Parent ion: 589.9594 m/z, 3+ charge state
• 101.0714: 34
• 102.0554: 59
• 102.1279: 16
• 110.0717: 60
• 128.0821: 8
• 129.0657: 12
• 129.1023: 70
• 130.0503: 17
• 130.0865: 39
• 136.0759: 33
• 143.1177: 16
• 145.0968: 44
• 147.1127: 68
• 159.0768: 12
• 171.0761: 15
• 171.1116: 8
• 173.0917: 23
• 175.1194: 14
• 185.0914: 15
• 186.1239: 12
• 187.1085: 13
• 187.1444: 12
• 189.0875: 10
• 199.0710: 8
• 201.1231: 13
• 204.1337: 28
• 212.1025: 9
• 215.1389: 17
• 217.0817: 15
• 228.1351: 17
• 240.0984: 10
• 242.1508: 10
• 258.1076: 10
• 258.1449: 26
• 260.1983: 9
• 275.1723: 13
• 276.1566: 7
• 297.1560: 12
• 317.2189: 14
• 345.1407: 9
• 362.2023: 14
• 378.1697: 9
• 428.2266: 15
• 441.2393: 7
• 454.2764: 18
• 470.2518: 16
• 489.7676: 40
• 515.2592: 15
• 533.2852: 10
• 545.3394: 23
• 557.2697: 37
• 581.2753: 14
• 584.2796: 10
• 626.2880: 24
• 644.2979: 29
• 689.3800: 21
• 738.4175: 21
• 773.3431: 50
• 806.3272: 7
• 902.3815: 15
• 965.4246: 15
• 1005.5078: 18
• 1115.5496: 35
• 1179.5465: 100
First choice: RAAEESEEQANVHLGK
Conf.: very high, 99%
Chemical formula: C72H118N24O28
Calculated mass: 1766.8547 Da
Bond coverage: 10 of 15
Protein: Myosin heavy chain 7-like isoform X1 (myh7l, A0AC58H620)
Position in protein: 1880-1895
Species: Danio rerio
Stretches of unproven order: R1-E4, A10-V12
Peak identities:
• 101.0714: 34 "immonium Q"
• 102.0554: 59 "immonium E"
• 102.1279: 16 "?"
• 110.0717: 60 "immonium H"
• 128.0821: 8 "?"
• 129.0657: 12 "?"
• 129.1023: 70 "y1-H2O"
• 130.0503: 17 "?"
• 130.0865: 39 "y1-NH3"
• 136.0759: 33 "?"
• 143.1177: 16 "?"
• 145.0968: 44 "?"
• 147.1127: 68 "y1"
• 159.0768: 12 "?"
• 171.0761: 15 "?"
• 171.1116: 8 "?"
• 173.0917: 23 "?"
• 175.1194: 14 "?"
• 185.0914: 15 "?"
• 186.1239: 12 "y2-H2O"
• 187.1085: 13 "y2-NH3"
• 187.1444: 12 "?"
• 189.0875: 10 "?"
• 199.0710: 8 "?"
• 201.1231: 13 "?"
• 204.1337: 28 "y2"
• 212.1025: 9 "?"
• 215.1389: 17 "?"
• 217.0817: 15 "?"
• 228.1351: 17 "?"
• 240.0984: 10 "?"
• 242.1508: 10 "?"
• 258.1076: 10 "?"
• 258.1449: 26 "?"
• 260.1983: 9 "?"
• 275.1723: 13 "?"
• 276.1566: 7 "?"
• 297.1560: 12 "?"
• 317.2189: 14 "y3"
• 345.1407: 9 "?"
• 362.2023: 14 "?"
• 378.1697: 9 "b7-H2O²⁺"
• 428.2266: 15 "b4"
• 441.2393: 7 "?"
• 454.2764: 18 "y4"
• 470.2518: 16 "?"
• 489.7676: 40 "?"
• 515.2592: 15 "?"
• 533.2852: 10 "?"
• 545.3394: 23 "?"
• 557.2697: 37 "b5"
• 581.2753: 14 "?"
• 584.2796: 10 "precursor-NH3³⁺"
• 626.2880: 24 "b6-H2O"
• 644.2979: 29 "b6"
• 689.3800: 21 "?"
• 738.4175: 21 "y7"
• 773.3431: 50 "b7"
• 806.3272: 7 "?"
• 902.3815: 15 "b8"
• 965.4246: 15 "?"
• 1005.5078: 18 "?"
• 1115.5496: 35 "?"
• 1179.5465: 100 "?"

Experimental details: The sample was sourced from Danio rerio. Sample conditions: material: larval heads. Proteolytic enzyme: trypsin. Source instrument: Q Exactive. These are deconvoluted peaks, so an ion of higher charge, the precursor included, can appear at its 1+ m/z.